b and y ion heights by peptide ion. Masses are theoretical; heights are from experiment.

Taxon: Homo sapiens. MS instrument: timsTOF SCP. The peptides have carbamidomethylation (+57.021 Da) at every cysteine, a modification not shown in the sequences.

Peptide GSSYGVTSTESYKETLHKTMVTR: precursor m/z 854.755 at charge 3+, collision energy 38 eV
452.178 87 b5
493.284 54 y8 2+
506.276 16 y4
551.246 84 b6
607.323 100 y5
652.294 46 b7
735.418 57 y6
797.424 70 y13 2+
1006.510 54 y17 2+
1086.609 53 y9

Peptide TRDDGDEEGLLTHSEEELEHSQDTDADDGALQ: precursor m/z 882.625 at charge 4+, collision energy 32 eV
260.160 100 y2
331.198 36 y3
388.219 55 y4
488.210 94 b4
503.246 45 y5
545.231 69 b5
601.270 13 b11 2+
618.273 26 y6
651.794 43 b12 2+
660.258 7 b6
689.310 14 y7
720.323 71 b13 2+
763.840 36 b14 2+
789.301 7 b7
918.344 25 b8
975.365 13 b9
1146.996 42 b20 2+
1302.581 25 b12

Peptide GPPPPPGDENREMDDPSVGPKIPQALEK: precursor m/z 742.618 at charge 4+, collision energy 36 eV
252.134 58 b3
276.155 48 y2
349.187 88 b4
389.239 25 y3
446.240 74 b5
460.277 59 y4
512.313 48 y9 2+
540.824 100 y10 2+
588.335 12 y5
590.358 92 y11 2+
600.314 81 b7
682.401 65 y13 2+
685.388 76 y6
715.341 74 b8
798.472 83 y7
844.384 44 b9
894.878 100 b17 2+
927.469 35 y17 2+
1005.520 52 y18 2+
1023.620 24 y9
1080.641 25 y10

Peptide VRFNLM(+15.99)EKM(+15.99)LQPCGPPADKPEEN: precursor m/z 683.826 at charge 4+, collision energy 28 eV
259.148 16 b4 2+
391.146 15 y3
450.209 41 y8 2+
488.199 53 y4
498.735 100 y9 2+
517.288 42 b4
527.246 15 y10 2+
591.294 35 b9 2+
616.294 33 y5
630.372 26 b5
647.836 73 b10 2+
655.788 19 y12 2+
711.865 71 b11 2+
731.321 25 y6
776.359 22 y14 2+
777.408 22 b6
802.358 24 y7
840.407 24 b13 2+
868.918 61 b14 2+
899.411 34 y8
906.450 25 b7
996.463 19 y9
1053.485 25 y10
1213.515 18 y11

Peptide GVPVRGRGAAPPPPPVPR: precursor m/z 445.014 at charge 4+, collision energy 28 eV
272.172 13 y2
283.176 16 y5 2+
353.218 12 b4
361.725 17 b7 2+
371.240 16 y3
425.754 27 b9 2+
461.272 100 b10 2+
464.274 2 y9 2+
468.293 48 y4
509.799 9 b11 2+
558.325 15 b12 2+
565.346 30 y5
566.341 10 b6
662.398 11 y6
779.464 2 b8
850.501 5 b9

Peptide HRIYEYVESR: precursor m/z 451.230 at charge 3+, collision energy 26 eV
262.151 83 y2
294.167 64 b2
350.182 100 b5 2+
391.194 94 y3
407.251 39 b3
431.714 32 b6 2+
481.248 39 b7 2+
490.262 79 y4
570.315 33 b4
607.812 30 y9 2+
653.325 13 y5
699.357 43 b5
782.368 46 y6
862.421 18 b6

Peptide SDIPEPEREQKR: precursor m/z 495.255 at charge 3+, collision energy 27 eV
316.150 18 b3
431.272 25 y3
471.759 38 y7 2+
536.281 4 y8 2+
584.807 100 y9 2+
641.349 15 y10 2+
698.863 25 y11 2+
716.416 14 y5
942.512 13 y7

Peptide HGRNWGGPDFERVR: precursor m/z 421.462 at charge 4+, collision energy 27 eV
274.187 66 y2
280.169 66 y4 2+
326.159 71 b5 2+
351.189 44 b3
353.703 57 y5 2+
383.181 100 b7 2+
411.217 49 y6 2+
430.288 31 y3
459.743 51 y7 2+
465.232 59 b4
488.254 61 y8 2+
489.220 59 b9 2+
516.765 66 y9 2+
559.331 19 y4
609.804 41 y10 2+
708.332 6 b6
765.354 46 b7

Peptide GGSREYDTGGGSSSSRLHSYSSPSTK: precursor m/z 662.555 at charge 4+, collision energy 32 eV
248.160 34 y2
358.183 34 b4
383.162 82 b7 2+
432.245 87 y4
433.686 15 b8 2+
462.196 53 b9 2+
487.226 60 b5
490.707 43 b10 2+
519.218 100 b11 2+
519.277 30 y5
606.309 59 y6
650.289 31 b6
693.282 21 b15 2+
718.860 48 y13 2+
762.376 68 y14 2+
765.316 46 b7
769.373 50 y7
834.403 73 y16 2+
856.405 39 y8
862.914 50 y17 2+
866.364 27 b8
896.404 35 b18 2+
923.385 9 b9
1021.452 23 b20 2+